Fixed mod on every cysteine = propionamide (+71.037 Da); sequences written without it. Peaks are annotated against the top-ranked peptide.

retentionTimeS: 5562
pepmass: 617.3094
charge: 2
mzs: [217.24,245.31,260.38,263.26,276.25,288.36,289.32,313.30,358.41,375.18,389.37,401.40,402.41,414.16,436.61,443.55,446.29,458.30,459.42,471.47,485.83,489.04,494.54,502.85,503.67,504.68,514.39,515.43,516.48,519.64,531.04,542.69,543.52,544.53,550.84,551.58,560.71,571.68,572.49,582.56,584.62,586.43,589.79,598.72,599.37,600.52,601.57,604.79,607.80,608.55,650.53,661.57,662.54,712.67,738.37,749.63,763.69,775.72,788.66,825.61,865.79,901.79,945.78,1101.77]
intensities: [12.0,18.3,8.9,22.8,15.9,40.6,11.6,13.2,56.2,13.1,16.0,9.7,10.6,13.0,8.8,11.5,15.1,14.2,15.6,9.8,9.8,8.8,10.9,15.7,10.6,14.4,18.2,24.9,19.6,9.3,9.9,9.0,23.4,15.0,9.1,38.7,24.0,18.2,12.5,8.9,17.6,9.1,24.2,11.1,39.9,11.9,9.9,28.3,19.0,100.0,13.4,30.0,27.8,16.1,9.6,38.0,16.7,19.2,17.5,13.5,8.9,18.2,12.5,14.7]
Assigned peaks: no assignments
Assignment: unidentified

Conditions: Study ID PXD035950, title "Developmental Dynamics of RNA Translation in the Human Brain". Organism: Homo sapiens. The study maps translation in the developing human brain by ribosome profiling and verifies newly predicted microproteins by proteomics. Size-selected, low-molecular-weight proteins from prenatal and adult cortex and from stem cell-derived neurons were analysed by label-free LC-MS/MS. The digest was prepared with trypsin. Instrument: LTQ Orbitrap Velos, CID. Fragment masses are of low resolution, good to about 0.5 m/z.